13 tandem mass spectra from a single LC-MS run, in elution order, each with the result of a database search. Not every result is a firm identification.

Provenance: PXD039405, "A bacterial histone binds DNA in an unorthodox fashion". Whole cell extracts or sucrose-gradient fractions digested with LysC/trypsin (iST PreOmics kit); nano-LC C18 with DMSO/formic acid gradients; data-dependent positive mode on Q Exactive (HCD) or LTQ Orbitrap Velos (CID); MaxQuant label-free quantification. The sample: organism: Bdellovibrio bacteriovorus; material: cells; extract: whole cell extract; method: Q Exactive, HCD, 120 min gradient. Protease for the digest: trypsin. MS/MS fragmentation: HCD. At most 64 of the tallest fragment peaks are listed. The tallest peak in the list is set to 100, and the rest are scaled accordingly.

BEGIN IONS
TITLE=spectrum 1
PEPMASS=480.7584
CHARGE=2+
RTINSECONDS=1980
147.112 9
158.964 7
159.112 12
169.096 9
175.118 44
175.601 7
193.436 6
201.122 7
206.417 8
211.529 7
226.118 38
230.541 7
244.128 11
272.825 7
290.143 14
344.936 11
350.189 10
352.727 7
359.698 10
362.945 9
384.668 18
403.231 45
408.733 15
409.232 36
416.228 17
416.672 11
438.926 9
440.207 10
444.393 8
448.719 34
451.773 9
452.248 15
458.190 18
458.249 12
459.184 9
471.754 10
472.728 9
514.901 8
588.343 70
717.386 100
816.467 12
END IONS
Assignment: GSVEK(+57.02)IDR
Est. probability: 0.75
Close rivals: none of these (prob. 0.25)
Measured neutral mass: 959.502 Da
Matched peaks: 175.118: y1; 226.118: b3-18; 244.128: b3; 290.143: y2; 350.189: y5-18^2; 403.231: y3; 408.733: y6^2; 452.248: y7^2; 471.754: precursor-18^2; 588.343: y4; 717.386: y5; 816.467: y6

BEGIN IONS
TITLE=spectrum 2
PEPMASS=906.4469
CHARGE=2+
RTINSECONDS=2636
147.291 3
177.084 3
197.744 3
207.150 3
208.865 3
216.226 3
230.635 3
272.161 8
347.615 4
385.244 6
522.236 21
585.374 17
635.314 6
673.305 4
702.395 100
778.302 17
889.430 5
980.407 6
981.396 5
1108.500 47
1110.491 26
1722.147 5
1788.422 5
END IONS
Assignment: not identified
Measured neutral mass: 1810.879 Da

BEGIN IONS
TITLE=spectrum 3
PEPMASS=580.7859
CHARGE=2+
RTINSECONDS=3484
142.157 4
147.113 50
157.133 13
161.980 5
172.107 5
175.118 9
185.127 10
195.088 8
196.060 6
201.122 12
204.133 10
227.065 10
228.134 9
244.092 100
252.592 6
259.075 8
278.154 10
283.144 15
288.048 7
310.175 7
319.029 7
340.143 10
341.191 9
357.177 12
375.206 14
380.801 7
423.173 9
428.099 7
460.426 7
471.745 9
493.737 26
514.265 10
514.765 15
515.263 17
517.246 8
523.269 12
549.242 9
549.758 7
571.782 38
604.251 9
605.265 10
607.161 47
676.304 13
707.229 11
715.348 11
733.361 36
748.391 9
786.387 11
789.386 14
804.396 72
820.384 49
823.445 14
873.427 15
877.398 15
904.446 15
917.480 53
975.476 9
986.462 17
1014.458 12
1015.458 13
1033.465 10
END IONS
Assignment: DQLAAIADGHK, carrying a sodium ion in place of a proton (+21.982 Da) at an undetermined site
Est. probability: 0.90
Taxon: Bdellovibrio bacteriovorus
Measured neutral mass: 1159.557 Da
Matched peaks: 147.113: y1; 157.133: LA-28 internal; 185.127: LA internal; 195.088: GH internal; 227.065: b2-17; 244.092: b2; 341.191: y3; 357.177: b3; 514.265: y10-18^2; 514.765: y10-17^2; 515.263: y10-17^2 M+1; 523.269: y10^2; 549.242: y5; 571.782: precursor-18^2; 715.348: y7-18; 733.361: y7; 786.387: y8-18; 804.396: y8; 820.384: b8; 877.398: b9; 917.480: y9; 986.462: a10; 1014.458: b10; 1015.458: b10 M+1

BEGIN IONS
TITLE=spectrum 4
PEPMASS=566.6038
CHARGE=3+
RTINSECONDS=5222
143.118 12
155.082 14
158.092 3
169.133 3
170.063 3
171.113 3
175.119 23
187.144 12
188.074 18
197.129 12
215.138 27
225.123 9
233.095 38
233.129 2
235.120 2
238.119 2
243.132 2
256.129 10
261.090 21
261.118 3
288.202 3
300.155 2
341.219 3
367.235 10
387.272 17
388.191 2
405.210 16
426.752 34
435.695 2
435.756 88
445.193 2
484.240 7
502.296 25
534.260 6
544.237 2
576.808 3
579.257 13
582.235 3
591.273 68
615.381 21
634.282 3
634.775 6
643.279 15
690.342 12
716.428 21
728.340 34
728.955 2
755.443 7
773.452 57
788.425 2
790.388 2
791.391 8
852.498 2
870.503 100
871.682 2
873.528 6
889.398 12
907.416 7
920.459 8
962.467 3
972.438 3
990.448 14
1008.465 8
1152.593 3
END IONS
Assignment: ELGIQAASDTVGETER + a sodium ion in place of a proton (+21.982 Da) (site open)
Est. probability: 0.90
Measured neutral mass: 1696.790 Da
Matched peaks: 158.092: y1-17; 175.119: y1; 215.138: a2; 225.123: b2-18; 243.132: b2; 300.155: b3; 405.210: y3; 534.260: y4; 579.257: y11^2; 591.273: y5; 634.282: y12-18^2; 634.775: y12-17^2; 643.279: y12^2; 690.342: y6; 728.340: y14^2; 791.391: y7; 889.398: b9-18; 907.416: b9; 990.448: b10-18; 1008.465: b10

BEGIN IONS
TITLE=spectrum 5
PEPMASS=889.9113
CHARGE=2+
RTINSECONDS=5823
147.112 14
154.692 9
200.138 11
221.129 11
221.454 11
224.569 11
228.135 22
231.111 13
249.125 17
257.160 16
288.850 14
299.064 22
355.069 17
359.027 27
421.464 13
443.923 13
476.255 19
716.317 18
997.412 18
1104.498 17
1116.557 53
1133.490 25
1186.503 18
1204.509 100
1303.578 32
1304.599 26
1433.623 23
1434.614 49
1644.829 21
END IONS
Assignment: FTVQVASYADEAEAQK, carrying a sodium ion in place of a proton (+21.982 Da) at an undetermined site
Est. probability: 0.90
Taxon: Bdellovibrio bacteriovorus
Measured neutral mass: 1777.808 Da
Matched peaks: 147.112: y1; 200.138: VQ-28 internal; 221.129: a2; 228.135: VQ internal; 231.111: b2-18; 249.125: b2; 257.160: y2-18; 476.255: b4; 716.317: y13^2; 1104.498: b10; 1133.490: y10; 1186.503: y11-18; 1204.509: y11; 1303.578: y12; 1304.599: b12; 1433.623: b13

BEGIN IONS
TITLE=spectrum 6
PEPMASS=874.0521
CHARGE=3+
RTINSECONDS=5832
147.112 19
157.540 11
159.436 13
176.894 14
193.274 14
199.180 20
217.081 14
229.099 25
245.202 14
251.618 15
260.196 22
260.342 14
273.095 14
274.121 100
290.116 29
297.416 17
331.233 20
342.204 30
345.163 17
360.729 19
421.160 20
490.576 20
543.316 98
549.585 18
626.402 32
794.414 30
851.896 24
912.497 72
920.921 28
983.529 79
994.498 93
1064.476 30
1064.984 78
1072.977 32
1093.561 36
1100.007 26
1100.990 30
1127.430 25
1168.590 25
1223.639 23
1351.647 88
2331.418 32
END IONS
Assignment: AAMM(+15.99)ASSEGGMDIEEVAEHNPDAIK isolated at M+1
Est. probability: 0.50
Close rivals: AAM(+15.99)MASSEGGMDIEEVAEHNPDAIK isolated at M+1 (prob. 0.35); none of these (prob. 0.15)
Taxon: Bdellovibrio bacteriovorus
Measured neutral mass: 2619.134 Da (M+1 peak)
Matched peaks (first sequence): 147.112: y1; 217.081: SE internal; 260.196: y2; 274.121: b3; 331.233: y3; 421.160: b4; 543.316: y5; 794.414: y7; 994.498: y9; 1064.476: y20^2; 1064.984: y20^2 M+1; 1093.561: y10; 1351.647: y12

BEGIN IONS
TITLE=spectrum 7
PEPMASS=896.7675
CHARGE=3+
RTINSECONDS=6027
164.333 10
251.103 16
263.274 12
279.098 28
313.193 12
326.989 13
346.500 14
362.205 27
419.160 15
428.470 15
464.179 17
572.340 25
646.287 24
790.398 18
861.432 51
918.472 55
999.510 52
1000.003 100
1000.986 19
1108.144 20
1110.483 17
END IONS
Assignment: YDANNIYLAANYGETRN(+0.98)ATPITNK
Est. probability: 0.45
Close rivals: YDANNIYLAAN(+0.98)YGETRNATPITNK (prob. 0.40); none of these (prob. 0.15)
Taxon: Escherichia coli
Measured neutral mass: 2687.281 Da
Matched peaks (first sequence): 251.103: a2; 279.098: b2; 362.205: y3; 464.179: b4; 572.340: y5; 790.398: y14^2; 861.432: y16^2; 999.510: y18^2; 1000.003: y18^2 M+1

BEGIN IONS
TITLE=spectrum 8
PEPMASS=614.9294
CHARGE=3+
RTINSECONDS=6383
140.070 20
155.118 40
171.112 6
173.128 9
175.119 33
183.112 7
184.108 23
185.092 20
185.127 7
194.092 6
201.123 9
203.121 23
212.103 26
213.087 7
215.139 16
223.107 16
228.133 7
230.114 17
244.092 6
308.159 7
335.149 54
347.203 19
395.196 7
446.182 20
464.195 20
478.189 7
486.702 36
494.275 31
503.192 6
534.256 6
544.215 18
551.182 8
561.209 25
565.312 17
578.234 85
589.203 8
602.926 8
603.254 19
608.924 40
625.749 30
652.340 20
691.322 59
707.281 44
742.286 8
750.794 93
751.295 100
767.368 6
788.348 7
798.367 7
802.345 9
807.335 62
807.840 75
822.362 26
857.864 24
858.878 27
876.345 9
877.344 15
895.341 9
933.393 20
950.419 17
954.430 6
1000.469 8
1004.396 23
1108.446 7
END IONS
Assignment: QTLSYYDQMLNEC(+57.02)R plus a sodium ion in place of a proton (+21.982 Da), site not determined
Est. probability: 0.90
Taxon: Bdellovibrio bacteriovorus
Measured neutral mass: 1841.766 Da
Matched peaks: 173.128: LS-28 internal; 175.119: y1; 183.112: LS-18 internal; 201.123: LS internal; 212.103: b2-18; 213.087: b2-17; 215.139: TL internal; 228.133: LN internal; 230.114: b2; 244.092: NE internal; 335.149: y2; 446.182: y3-18; 464.195: y3; 544.215: y8^2; 561.209: y4-17; 578.234: y4; 608.924: precursor-18^3; 625.749: y9^2; 691.322: y5; 707.281: y10^2; 742.286: y11-17^2; 750.794: y11^2; 751.295: y11^2 M+1; 807.335: y12^2; 807.840: y12^2 M+1; 822.362: y6; 857.864: y13^2; 876.345: b7-17; 933.393: y7-17; 950.419: y7; 1004.396: b8-17

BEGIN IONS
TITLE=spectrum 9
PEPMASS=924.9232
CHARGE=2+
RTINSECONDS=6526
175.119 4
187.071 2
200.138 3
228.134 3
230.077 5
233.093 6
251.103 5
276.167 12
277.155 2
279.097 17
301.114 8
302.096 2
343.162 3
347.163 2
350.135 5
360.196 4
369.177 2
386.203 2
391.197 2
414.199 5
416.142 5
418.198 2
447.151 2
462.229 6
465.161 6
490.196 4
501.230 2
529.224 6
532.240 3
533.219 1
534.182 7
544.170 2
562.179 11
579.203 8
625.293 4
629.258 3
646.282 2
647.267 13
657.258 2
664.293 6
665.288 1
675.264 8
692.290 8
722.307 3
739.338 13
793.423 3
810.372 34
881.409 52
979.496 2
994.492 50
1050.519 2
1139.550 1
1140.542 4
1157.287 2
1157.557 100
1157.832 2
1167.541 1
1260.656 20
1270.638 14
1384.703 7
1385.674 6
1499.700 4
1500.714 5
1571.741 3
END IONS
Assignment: YDAN(+0.98)NIYLAANYGETR
Est. probability: 0.95
PTMs: deamidation on N4
Intensity explained: 79%
Cleavages seen: 13 of 15
Taxon: Escherichia coli
Measured neutral mass: 1847.832 Da
Matched peaks: 175.119: y1; 187.071: DA internal; 200.138: NI-28 internal; 228.134: NI internal; 230.077: N(+0.98)N internal; 251.103: a2; 276.167: y2; 277.155: IY internal; 279.097: b2; 301.114: AN(+0.98)N internal; 302.096: DAN(+0.98) internal; 343.162: N(+0.98)NI internal; 350.135: b3; 391.197: NIY internal; 414.199: AN(+0.98)NI internal; 416.142: DAN(+0.98)N internal; 447.151: b4-18; 462.229: y4; 465.161: b4; 562.179: b5-17; 579.203: b5; 625.293: y5; 664.293: a6; 675.264: b6-17; 692.290: b6; 722.307: y6-17; 739.338: y6; 810.372: y7; 881.409: y8; 994.492: y9; 1139.550: y10-18; 1140.542: y10-17; 1157.557: y10; 1270.638: y11; 1499.700: y13; 1500.714: y13 M+1

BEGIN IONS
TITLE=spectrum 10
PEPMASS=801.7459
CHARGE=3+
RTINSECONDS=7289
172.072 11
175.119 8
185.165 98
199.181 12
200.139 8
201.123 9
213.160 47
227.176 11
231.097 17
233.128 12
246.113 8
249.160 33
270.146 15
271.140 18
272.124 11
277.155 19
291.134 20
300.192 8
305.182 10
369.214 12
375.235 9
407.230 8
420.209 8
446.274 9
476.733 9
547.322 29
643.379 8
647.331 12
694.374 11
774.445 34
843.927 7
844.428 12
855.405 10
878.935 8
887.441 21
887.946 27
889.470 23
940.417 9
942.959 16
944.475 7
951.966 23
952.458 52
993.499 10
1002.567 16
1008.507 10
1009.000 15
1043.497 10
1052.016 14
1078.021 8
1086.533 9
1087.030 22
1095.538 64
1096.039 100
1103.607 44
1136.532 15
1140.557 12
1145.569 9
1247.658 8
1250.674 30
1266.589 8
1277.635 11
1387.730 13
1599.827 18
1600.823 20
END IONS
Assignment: LVSSIESSPDHFTLDNITALSR isolated at M+1
Est. probability: 0.99
PTMs: none
Intensity explained: 68%
Cleavages seen: 17 of 21
Taxon: Bdellovibrio bacteriovorus
Measured neutral mass: 2402.216 Da (M+1 peak)
Matched peaks: 175.119: y1; 185.165: a2; 201.123: SI internal; 213.160: b2; 272.124: SSP internal; 300.192: b3; 369.214: b4-18; 375.235: y3; 446.274: y4; 547.322: y5; 643.379: y6-17; 694.374: y12^2; 774.445: y7; 843.927: y15^2; 844.428: y15^2 M+1; 878.935: y16-17^2; 887.441: y16^2; 887.946: y16^2 M+1; 889.470: y8; 942.959: y17-18^2; 951.966: y17^2; 1002.567: y9; 1008.507: y18^2; 1009.000: y18^2 M+1; 1043.497: y19-17^2; 1052.016: y19^2; 1086.533: y20-18^2; 1087.030: y20-17^2; 1095.538: y20^2; 1096.039: y20^2 M+1; 1103.607: y10; 1250.674: y11; 1387.730: y12; 1599.827: y14; 1600.823: y14 M+1

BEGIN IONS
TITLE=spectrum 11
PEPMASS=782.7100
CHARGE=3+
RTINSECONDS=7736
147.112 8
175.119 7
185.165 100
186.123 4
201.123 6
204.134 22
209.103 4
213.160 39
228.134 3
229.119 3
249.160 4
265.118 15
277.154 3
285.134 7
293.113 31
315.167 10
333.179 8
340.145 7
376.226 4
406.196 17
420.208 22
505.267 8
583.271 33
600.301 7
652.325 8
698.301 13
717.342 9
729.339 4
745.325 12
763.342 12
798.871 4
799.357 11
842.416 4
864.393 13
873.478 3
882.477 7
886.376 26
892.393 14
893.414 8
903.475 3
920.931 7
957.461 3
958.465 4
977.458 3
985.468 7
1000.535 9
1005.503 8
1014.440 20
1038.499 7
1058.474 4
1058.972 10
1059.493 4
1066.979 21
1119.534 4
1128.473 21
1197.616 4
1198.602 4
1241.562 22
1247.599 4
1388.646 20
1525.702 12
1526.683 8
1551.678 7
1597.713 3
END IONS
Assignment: VIYEIMAHFLNGASTDYSEGK isolated at M+1
Est. probability: 0.99
PTMs: none
Intensity explained: 77%
Cleavages seen: 18 of 20
Taxon: Bdellovibrio bacteriovorus
Measured neutral mass: 2345.108 Da (M+1 peak)
Matched peaks: 147.112: y1; 185.165: a2; 186.123: y2-18; 204.134: y2; 209.103: AH internal; 213.160: b2; 228.134: LN internal; 249.160: IY-28 internal; 265.118: YE-28 internal; 277.154: IY internal; 285.134: HF internal; 293.113: YE internal; 315.167: y3-18; 333.179: y3; 340.145: MAH internal; 376.226: b3; 406.196: IYE internal; 420.208: y4; 505.267: b4; 583.271: y5; 698.301: y6; 763.342: y14^2; 798.871: y15^2; 799.357: y7; 864.393: y16^2; 886.376: y8; 920.931: y17^2; 985.468: y18^2; 1014.440: y10; 1058.474: y19-17^2; 1058.972: y19-17^2 M+1; 1066.979: y19^2; 1128.473: y11; 1241.562: y12; 1388.646: y13; 1525.702: y14

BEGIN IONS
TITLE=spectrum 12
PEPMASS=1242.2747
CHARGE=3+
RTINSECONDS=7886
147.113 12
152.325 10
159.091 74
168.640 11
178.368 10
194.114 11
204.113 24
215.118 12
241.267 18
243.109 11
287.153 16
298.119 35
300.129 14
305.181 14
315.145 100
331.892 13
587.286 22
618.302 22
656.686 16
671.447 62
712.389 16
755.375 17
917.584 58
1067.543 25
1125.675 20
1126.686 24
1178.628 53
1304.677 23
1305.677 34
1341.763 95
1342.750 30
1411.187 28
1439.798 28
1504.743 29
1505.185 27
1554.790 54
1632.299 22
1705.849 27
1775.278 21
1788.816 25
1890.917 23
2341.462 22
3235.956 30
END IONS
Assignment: WQFGVVGNQLYNQGEN(+0.98)YTADQADAHFVGLQLLK
Est. probability: 0.25
Close rivals: WQFGVVGN(+0.98)QLYNQGENYTADQADAHFVGLQLLK (prob. 0.25); WQFGVVGNQLYN(+0.98)QGENYTADQADAHFVGLQLLK (prob. 0.20); none of these (prob. 0.30)
Measured neutral mass: 3723.802 Da
Matched peaks (first sequence): 147.113: y1; 159.091: imm(W); 243.109: NQ internal; 287.153: a2; 298.119: b2-17; 300.129: GNQ internal; 315.145: b2; 618.302: b5; 671.447: y6; 917.584: y8; 1067.543: y19^2; 1125.675: y10; 1126.686: y10 M+1; 1439.798: y13; 1504.743: y27^2; 1632.299: y30^2; 1705.849: y31^2

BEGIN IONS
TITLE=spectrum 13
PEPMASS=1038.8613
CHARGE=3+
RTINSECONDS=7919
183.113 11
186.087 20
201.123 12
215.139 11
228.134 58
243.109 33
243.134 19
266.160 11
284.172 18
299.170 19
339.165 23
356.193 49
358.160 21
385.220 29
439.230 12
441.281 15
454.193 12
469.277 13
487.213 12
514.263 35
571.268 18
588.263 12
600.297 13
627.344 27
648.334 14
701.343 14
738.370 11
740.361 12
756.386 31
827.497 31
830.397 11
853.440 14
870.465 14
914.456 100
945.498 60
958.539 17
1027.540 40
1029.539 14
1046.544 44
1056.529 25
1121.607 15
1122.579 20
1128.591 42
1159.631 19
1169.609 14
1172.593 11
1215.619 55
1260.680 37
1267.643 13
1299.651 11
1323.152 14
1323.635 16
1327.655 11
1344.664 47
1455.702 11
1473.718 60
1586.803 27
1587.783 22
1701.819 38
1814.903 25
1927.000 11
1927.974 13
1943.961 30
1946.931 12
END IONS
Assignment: INAGLTSNVDAIELDLEESTLSAEIETHK isolated at M+2
Est. probability: 0.99
PTMs: none
Intensity explained: 66%
Cleavages seen: 21 of 28
Taxon: Bdellovibrio bacteriovorus
Measured neutral mass: 3113.562 Da (M+2 peak)
Matched peaks: 183.113: LS-18 internal; 186.087: NA internal; 201.123: LS internal; 215.139: LT internal; 228.134: b2; 243.109: NAG internal; 243.134: IE internal; 266.160: y2-18; 284.172: y2; 299.170: b3; 339.165: b4-17; 356.193: b4; 358.160: ELD internal; 385.220: y3; 441.281: a5; 469.277: b5; 514.263: y4; 627.344: y5; 738.370: y6-18; 756.386: y6; 853.440: b9-17; 870.465: b9; 914.456: y8; 1027.540: y9; 1056.529: b11; 1128.591: y10; 1169.609: b12; 1215.619: y11; 1344.664: y12; 1455.702: y13-18; 1473.718: y13; 1586.803: y14; 1701.819: y15; 1814.903: y16; 1943.961: y17